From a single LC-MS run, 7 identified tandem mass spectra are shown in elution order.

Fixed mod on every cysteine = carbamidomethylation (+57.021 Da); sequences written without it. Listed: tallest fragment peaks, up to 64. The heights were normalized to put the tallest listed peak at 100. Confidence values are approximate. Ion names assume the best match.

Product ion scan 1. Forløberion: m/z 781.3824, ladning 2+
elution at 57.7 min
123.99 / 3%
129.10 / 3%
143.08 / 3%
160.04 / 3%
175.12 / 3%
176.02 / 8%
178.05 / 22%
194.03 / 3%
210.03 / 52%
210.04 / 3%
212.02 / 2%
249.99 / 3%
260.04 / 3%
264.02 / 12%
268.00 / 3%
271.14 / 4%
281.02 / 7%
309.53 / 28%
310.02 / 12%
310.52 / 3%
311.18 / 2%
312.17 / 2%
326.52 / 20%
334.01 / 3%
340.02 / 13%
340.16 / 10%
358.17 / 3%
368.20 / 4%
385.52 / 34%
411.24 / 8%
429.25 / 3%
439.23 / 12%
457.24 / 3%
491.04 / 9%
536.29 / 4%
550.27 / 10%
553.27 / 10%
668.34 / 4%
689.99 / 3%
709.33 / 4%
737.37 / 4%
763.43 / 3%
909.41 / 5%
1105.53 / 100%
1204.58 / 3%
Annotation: {"y1 +R": 175.12, "y6": 709.33, "y8 +EA": 909.41, "y10 +PV": 1105.53, "y10^2": 553.27, "b2 +AA": 143.08, "b4 +AG": 271.14, "b5 +S": 358.17, "b6 +V": 457.24, "b5-H2O": 340.16, "b6-H2O": 439.23, "b7-H2O": 536.29, "a6": 429.25}
Best match: AAAGSVPVEAGENAYR
Match confidence: 90%
Modifications: none
Precursor neutral mass: 1560.750 Da

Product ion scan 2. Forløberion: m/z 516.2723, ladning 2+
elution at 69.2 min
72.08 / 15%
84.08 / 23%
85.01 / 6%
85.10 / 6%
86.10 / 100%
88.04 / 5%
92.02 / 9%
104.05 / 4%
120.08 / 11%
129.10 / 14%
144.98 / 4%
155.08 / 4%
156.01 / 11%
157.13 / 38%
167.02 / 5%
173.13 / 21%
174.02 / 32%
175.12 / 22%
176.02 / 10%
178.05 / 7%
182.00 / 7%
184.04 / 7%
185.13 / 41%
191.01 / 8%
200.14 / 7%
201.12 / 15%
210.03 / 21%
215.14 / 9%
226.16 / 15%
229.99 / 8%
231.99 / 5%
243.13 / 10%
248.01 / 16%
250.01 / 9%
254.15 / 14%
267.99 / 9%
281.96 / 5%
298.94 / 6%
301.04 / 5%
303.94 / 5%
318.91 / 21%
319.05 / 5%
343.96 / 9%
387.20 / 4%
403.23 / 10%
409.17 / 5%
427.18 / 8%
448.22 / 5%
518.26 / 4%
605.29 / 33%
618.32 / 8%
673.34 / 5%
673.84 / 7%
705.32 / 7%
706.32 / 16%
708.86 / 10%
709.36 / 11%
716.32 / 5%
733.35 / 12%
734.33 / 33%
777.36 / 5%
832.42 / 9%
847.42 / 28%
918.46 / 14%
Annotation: {"y1 +R": 175.12, "y3 +LD": 403.23, "y4 +D": 518.26, "y5 +S": 605.29, "y6 +E": 734.33, "y7 +L": 847.42, "y8 +A": 918.46, "b2 +LA": 185.13, "y6-H2O": 716.32, "a2": 157.13, "imm(L/I)": 86.10, "imm(D)": 88.04}
Best match: LALESDLDR
Match confidence: 99%
Modifications: none
Precursor neutral mass: 1030.530 Da

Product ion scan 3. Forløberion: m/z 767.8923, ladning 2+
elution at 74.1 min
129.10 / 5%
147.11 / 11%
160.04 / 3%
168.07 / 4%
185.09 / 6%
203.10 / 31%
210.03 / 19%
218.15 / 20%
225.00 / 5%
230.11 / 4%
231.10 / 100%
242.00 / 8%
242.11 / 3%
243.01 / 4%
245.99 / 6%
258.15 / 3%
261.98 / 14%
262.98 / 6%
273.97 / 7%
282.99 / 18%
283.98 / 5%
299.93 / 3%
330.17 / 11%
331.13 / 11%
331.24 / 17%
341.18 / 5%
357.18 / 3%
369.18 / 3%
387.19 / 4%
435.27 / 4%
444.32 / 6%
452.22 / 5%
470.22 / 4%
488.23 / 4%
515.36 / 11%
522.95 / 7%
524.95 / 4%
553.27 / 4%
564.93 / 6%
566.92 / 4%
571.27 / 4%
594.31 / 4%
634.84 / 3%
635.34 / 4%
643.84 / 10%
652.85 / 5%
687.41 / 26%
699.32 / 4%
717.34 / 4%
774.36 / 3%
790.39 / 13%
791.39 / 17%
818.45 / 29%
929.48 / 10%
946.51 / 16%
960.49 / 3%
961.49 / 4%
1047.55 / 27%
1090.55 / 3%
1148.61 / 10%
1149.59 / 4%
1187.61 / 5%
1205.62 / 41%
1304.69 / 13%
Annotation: {"y1 +K": 147.11, "y2 +A": 218.15, "y3 +I": 331.24, "y4 +I": 444.32, "y5 +A": 515.36, "y7 +GD": 687.41, "y8 +M": 818.45, "y9 +Q": 946.51, "y10 +T": 1047.55, "y11 +T": 1148.61, "y12 +G": 1205.62, "y13 +V": 1304.69, "y13^2": 652.85, "b2 +TE": 231.10, "b3 +V": 330.17, "b4 +G": 387.19, "b7 +TTQ": 717.34, "y1-H2O": 129.10, "y9-NH3": 929.48, "y12-H2O": 1187.61, "y12-H2O^2": 594.31, "y13-H2O^2": 643.84, "b4-H2O": 369.18, "b6-H2O": 571.27, "a2": 203.10, "internal-TQ": 230.11, "internal-VGT": 258.15, "internal-GDAI": 357.18}
Best match: TEVGTTQMGDAIIAK
Match confidence: 99%
Modifications: none
Precursor neutral mass: 1533.770 Da

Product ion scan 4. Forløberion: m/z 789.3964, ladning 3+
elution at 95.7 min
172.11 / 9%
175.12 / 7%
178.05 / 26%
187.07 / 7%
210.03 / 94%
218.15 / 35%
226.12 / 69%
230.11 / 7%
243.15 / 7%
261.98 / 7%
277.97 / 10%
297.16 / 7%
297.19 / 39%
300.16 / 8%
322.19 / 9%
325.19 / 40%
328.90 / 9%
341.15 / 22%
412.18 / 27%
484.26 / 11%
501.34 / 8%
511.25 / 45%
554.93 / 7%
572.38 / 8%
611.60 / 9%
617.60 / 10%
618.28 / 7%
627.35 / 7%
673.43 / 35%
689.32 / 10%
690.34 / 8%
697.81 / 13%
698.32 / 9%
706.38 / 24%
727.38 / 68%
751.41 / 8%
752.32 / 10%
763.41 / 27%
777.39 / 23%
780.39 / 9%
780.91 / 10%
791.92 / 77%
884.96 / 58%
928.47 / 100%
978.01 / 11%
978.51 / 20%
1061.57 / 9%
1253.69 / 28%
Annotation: {"y2 +AK": 218.15, "y5 +GLI": 501.34, "y6 +A": 572.38, "y7 +T": 673.43, "y13": 1253.69, "y13^2": 627.35, "y15^2 +SA": 706.38, "y17^2 +GG": 763.41, "y18^2 +G": 791.92, "y19^2 +W": 884.96, "y20^2 +S": 928.47, "y21^2 +V": 978.01, "y24^3 +PGA": 727.38, "b2 +AD": 187.07, "b4 +PG": 341.15, "b5 +A": 412.18, "b6 +V": 511.25, "internal-PGA": 226.12, "internal-TAG": 230.11, "internal-PGAV": 325.19, "y21^2 13C": 978.51}
Best match: ADPGAVSWGGGSAGGTDHITAGLIAK
Match confidence: 99%
Modifications: none
Precursor neutral mass: 2365.167 Da

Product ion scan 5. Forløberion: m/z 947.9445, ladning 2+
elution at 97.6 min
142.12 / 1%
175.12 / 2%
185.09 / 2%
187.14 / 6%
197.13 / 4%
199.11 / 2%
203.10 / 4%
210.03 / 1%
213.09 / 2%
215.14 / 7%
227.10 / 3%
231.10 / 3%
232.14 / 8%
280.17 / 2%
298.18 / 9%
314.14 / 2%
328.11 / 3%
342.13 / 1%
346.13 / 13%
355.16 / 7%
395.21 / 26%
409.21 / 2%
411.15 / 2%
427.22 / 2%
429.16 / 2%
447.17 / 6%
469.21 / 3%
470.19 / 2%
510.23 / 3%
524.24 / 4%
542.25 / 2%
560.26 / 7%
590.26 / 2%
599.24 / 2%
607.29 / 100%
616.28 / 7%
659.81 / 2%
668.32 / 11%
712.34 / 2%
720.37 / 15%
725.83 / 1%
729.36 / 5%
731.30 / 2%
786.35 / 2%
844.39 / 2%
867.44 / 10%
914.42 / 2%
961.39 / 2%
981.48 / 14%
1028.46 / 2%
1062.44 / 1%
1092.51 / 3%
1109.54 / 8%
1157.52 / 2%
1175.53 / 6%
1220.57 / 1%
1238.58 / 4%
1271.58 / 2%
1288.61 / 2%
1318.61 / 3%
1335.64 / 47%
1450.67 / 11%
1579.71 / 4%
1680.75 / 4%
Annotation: {"y1 +R": 175.12, "y2 +G": 232.14, "y3 +Y": 395.21, "y4 +D": 510.23, "y5 +P": 607.29, "y6 +I": 720.37, "y7 +F": 867.44, "y8 +N": 981.48, "y9 +Q": 1109.54, "y10 +E": 1238.58, "y11 +P": 1335.64, "y11^2": 668.32, "y12 +D": 1450.67, "y12^2": 725.83, "y13 +E": 1579.71, "y14 +T": 1680.75, "b2 +IT": 215.14, "b5 +TED": 560.26, "b7 +PE": 786.35, "b8 +Q": 914.42, "b9 +N": 1028.46, "b10 +F": 1175.53, "b11 +I": 1288.61, "y5-NH3": 590.26, "y9-NH3": 1092.51, "y10-H2O": 1220.57, "y11-NH3": 1318.61, "y11-NH3^2": 659.81, "b2-H2O": 197.13, "b3-H2O": 298.18, "b4-H2O": 427.22, "b5-H2O": 542.25, "b10-H2O": 1157.52, "b11-NH3": 1271.58, "a2": 187.14, "internal-DP-CO": 185.09, "internal-PE-CO": 199.11, "internal-TT": 203.10, "internal-DP": 213.09, "internal-PE": 227.10, "internal-TE": 231.10, "internal-TED-H2O": 328.11, "internal-EDP": 342.13, "internal-TED": 346.13, "internal-PEQ": 355.16, "internal-TTED": 447.17, "internal-PEQN": 469.21, "internal-DPEQ": 470.19, "internal-PEQNF": 616.28, "internal-PEQNFI": 729.36}
Best match: ITTEDPEQNFIPDYGR
Match confidence: 99%
Modifications: none
Precursor neutral mass: 1893.874 Da

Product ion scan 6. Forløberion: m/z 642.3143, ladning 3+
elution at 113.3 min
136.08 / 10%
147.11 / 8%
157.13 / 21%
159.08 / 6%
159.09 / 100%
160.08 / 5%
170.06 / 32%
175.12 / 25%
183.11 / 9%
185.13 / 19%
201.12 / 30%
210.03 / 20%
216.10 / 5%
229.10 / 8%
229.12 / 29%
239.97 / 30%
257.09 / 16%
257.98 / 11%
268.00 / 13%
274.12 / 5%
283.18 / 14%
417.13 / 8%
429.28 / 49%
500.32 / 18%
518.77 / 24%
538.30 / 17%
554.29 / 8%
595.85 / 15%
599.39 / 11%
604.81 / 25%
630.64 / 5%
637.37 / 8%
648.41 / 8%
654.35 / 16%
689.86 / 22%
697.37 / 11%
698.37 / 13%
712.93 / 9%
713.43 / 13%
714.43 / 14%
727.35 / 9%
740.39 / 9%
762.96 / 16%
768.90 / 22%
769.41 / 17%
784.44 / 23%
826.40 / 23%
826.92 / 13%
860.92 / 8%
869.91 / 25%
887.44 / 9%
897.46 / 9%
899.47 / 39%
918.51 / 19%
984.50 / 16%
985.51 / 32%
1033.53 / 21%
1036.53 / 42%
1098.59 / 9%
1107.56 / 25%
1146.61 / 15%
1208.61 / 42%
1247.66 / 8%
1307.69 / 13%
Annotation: {"y1 +R": 175.12, "y4 +YSL": 538.30, "y5 +V": 637.37, "y6 +F": 784.44, "y7 +D": 899.47, "y8 +H": 1036.53, "y8^2": 518.77, "y9 +A": 1107.56, "y9^2": 554.29, "y10 +T": 1208.61, "y10^2": 604.81, "y11 +V": 1307.69, "y11^2": 654.35, "y12^2 +A": 689.86, "y13^2 +T": 740.39, "y14^2 +G": 768.90, "y15^2 +D": 826.40, "b2 +WS": 274.12, "y16-H2O^2": 860.92, "internal-GT": 159.08, "internal-VT-H2O": 183.11, "internal-VT": 201.12, "imm(Y)": 136.08, "imm(W)": 159.09}
Best match: WSDGTAVTAHDFVYSLR
Match confidence: 99%
Modifications: none
Precursor neutral mass: 1923.921 Da

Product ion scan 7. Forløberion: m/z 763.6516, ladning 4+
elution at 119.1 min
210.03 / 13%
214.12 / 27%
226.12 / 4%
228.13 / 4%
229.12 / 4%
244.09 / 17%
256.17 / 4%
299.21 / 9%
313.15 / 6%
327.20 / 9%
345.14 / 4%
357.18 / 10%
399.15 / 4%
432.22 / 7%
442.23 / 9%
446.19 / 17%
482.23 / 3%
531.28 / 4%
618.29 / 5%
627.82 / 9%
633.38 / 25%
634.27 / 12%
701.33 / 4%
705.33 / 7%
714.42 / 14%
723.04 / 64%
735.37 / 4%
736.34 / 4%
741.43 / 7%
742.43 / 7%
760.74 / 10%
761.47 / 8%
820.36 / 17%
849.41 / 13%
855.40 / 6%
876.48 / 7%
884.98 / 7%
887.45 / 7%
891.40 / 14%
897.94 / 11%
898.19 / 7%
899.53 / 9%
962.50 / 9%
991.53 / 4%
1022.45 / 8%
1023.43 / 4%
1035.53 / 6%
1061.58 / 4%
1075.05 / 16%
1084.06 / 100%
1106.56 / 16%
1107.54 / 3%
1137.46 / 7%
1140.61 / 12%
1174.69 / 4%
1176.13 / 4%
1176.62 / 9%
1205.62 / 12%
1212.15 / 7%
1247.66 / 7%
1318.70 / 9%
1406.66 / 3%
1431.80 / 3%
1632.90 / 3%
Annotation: {"y5": 633.38, "y6 +K": 761.47, "y7 +D": 876.48, "y8 +D": 991.53, "y9 +D": 1106.56, "y10 +V": 1205.62, "y11 +L": 1318.70, "y12 +L": 1431.80, "y15^2 +HSL": 884.98, "y18^2 +GED": 1035.53, "y19^2 +P": 1084.06, "y19^3": 723.04, "y20^2 +L": 1140.61, "y20^3": 760.74, "y21^2 +A": 1176.13, "b4": 446.19, "y19-H2O^2": 1075.05, "b3-H2O": 313.15, "internal-AAA": 214.12, "internal-DI": 229.12, "internal-QD": 244.09, "internal-IAA": 256.17, "internal-IAAA": 327.20, "internal-TQD": 345.14, "internal-QDI": 357.18, "internal-PGED": 399.15}
Best match: TTQDIAAALPGEDHSLLLVDDDKPFLTR
Match confidence: 90%
Modifications: none
Precursor neutral mass: 3050.577 Da

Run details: Digestion: trypsin. Measured on Q Exactive.